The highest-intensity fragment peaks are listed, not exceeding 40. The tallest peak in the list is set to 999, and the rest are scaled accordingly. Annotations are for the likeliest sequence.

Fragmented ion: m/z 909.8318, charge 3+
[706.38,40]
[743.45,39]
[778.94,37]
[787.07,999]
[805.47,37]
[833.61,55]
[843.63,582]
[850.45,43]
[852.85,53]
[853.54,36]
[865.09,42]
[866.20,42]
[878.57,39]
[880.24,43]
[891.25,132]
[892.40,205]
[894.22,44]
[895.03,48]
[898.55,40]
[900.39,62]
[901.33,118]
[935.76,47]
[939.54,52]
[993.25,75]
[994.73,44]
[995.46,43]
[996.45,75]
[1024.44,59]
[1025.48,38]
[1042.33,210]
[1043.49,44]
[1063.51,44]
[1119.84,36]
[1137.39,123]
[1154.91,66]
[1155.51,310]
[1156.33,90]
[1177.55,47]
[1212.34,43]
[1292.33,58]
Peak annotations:
| m/z | ion |
|---|---|
| 743.45 | b7 |
| 787.07 | y14++ |
| 843.63 | y15++ |
| 850.45 | y7 |
| 891.25 | y16-H2O++ or y16-NH3++ |
| 901.33 | a9 |
| 939.54 | b18++ |
| 1024.44 | b10-H2O |
| 1042.33 | b10 |
| 1043.49 | b10 M+1 |
| 1137.39 | b11-H2O |
| 1155.51 | b11 |
| 1156.33 | b11 M+1 |
| 1177.55 | y10 |
Interpretation: ITQISSIDAIIPGQIVDLLC[+57.0215]ESITK [90%]
Modifications: carbamidomethylation on C20
Molecular formula: C120H207N29O40S
Monoisotopic mass: 2726.4776 Da
Backbone bonds with an ion: 5 of 24
Protein: rRNA biogenesis protein RRP5 (RRP5, Q05022)
Species: Saccharomyces cerevisiae
Neutral mass: 2726.474 Da
Stretches of unproven order: I1-I7, D8-I10, P12-I15, V16-L18, L19-K25

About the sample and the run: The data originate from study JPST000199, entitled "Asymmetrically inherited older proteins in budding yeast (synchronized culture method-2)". Species of origin: Saccharomyces cerevisiae. Recorded for this sample: run type: fraction series; material: mother cells; time: one synchronized cell cycle from virgin G1 cells; fraction: 3. Digestion protease: trypsin. Acquisition instrument: LTQ Orbitrap. Fragment masses are of low resolution, good to about 0.5 m/z.